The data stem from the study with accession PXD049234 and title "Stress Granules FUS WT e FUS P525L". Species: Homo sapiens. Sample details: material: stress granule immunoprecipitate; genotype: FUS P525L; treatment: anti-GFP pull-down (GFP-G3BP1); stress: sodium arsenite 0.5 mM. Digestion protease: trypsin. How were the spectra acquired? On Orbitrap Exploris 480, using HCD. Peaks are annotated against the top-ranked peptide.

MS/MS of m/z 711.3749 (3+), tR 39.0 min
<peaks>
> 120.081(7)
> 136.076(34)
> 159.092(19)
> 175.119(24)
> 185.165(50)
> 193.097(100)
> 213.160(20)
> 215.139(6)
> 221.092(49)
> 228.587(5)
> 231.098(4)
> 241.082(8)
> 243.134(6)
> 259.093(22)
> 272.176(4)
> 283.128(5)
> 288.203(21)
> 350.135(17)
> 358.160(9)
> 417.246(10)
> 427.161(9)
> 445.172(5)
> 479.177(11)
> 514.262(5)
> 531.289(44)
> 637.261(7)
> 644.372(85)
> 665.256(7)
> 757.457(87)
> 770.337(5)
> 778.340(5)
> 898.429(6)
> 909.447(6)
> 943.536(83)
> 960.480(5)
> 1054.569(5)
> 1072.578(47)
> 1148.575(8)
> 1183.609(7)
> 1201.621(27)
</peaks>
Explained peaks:
ion	m/z
imm(F)	120.081
imm(Y)	136.076
a2+	185.165
b2+	213.160
y2+	283.128
y6+	770.337
y7+	898.429
y16++	960.480
y9+	1148.575
Assignment: VILEDVAMLHIKPDQFTY
Probability: 85%
Other contenders: none in contention
Molecular formula: C99H154N22O28S
Theoretical neutral mass: 2131.1024 Da
Cleavages seen: 5 of 17
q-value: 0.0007
From protein: Bifunctional glutamate/proline--tRNA ligase (EPRS1, P07814)
Protein's organism: Homo sapiens
Order not shown by the fragments: V1-I2, L3-L9, H10-I11, P13-F16, T17-Y18